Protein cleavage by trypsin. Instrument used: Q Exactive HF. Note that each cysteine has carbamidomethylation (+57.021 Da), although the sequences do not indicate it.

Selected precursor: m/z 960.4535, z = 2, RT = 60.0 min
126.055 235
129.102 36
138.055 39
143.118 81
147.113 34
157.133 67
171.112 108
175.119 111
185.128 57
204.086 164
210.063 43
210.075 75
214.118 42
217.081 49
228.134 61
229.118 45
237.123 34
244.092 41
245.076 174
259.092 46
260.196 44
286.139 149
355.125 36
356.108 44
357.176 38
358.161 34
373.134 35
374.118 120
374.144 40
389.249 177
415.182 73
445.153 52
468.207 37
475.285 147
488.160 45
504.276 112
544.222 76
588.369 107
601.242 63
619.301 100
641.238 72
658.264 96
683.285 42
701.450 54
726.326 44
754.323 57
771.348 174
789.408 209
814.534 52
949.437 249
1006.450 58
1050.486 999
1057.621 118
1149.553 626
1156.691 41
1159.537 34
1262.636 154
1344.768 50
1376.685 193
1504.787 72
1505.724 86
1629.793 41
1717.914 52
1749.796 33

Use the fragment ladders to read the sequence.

The precursor has m/z 960.4535 and charge 2+, which gives a neutral mass of 1918.892 Da.

The y ladder begins at 19.018 (water plus a proton) and is read from the C-terminus:
y1 175.119: +156.101 = R
y3 389.249: +214.130 = possibly L/I + T (order not shown)
y4 504.276: +115.027 = D
y5 619.301: +115.025 = D
y7 789.408: +170.107 = possibly A + V, or G + L/I (order not shown)
y8 949.437: +160.029 = C(+57.02)
y9 1050.486: +101.049 = T
y10 1149.553: +99.067 = V
y11 1262.636: +113.083 = L/I
y12 1376.685: +114.049 = N
y13 1505.724: +129.039 = E
y15 1749.796: +244.072 = possibly D + E, or M(+15.99) + P (order not shown)
The whole peptide (MH+) lies 170.10 above the last y ion, matching possibly A + V, or G + L/I (order not shown)

The b ladder begins at 1.007 (a proton) and is read from the N-terminus:
b2 171.112: +170.105 = possibly A + V, or G + L/I (order not shown)
b3 286.139: +115.027 = D
b4 415.182: +129.043 = E
b5 544.222: +129.040 = E
b6 658.264: +114.042 = N
b7 771.348: +113.084 = L/I

What the steps support is [gap 170.105]DEENLVTC[gap 170.107]DD[gap 214.130]R; they leave the rest open. L = Leu or Ile.

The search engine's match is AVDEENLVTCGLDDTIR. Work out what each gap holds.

AV weighs 170.106, for the gap of 170.105.
GL weighs 170.106, for the gap of 170.107.
TI weighs 214.132, for the gap of 214.130.
The whole peptide comes to 1918.894 Da, against 1918.892 measured.

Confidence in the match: 0.99
What each peak is:
y9	1050.486
y10	1149.553
y8	949.437
y7	789.408
y12	1376.685
y3	389.249
DE internal	245.076
b7	771.348
y11	1262.636
b3	286.139
DEE internal	374.118
y4	504.276
y1	175.119
b2	171.112
y5	619.301
b6	658.264
y13	1505.724
a2	143.118
b5	544.222
b4	415.182
b6-NH3	641.238
NL internal	228.134
b7-NH3	754.323
DT internal	217.081
EE internal	259.092
LD internal	229.118
DEEN internal	488.160
DEE-H2O internal	356.108
EN internal	244.092
ENL internal	357.176
EEN-H2O internal	355.125
EEN internal	373.134
y15	1749.796